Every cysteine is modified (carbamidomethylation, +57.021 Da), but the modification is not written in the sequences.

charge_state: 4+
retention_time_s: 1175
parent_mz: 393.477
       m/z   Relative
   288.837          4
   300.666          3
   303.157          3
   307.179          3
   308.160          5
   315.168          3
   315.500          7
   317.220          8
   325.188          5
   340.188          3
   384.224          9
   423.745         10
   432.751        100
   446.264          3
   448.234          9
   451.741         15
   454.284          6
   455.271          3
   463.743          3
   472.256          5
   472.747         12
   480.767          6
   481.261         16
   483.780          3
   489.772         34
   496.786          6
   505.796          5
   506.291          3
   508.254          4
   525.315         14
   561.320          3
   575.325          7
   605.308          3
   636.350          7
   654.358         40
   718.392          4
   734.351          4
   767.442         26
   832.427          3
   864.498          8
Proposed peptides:
  RLDARPVTTLCIR (confidence 90%)
PTMs: only the fixed ones
Chemical formula: C66H119N23O19S
Theoretical neutral mass: 1569.8773 Da
Intensity explained: 7%
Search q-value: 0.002
Source protein: RNA polymerase-binding protein DksA (MXAN_3200, Q1D7H2)
Residues: 95-107
Species: Myxococcus xanthus
Fragment assignments: 448.23 [y3 +CIR], 561.32 [y4 +L], 455.27 [b8++], 505.80 [b9++ +T], 446.26 [b8-H2O++], 496.79 [b9-H2O++]
Likely co-fragmented peptide: SLNPLEAHGLK (3+), giving 315.17 [b3], 317.22 [y3], 525.32 [y5], 654.36 [y6], 767.44 [y7], 864.50 [y8]

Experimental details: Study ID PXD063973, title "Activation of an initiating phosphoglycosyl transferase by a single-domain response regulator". The material is from Myxococcus xanthus DK 1622. The sample: strain: DK1622 background; material: cells. Digested with trypsin. Instrument: Orbitrap Exploris 480; fragmentation: HCD.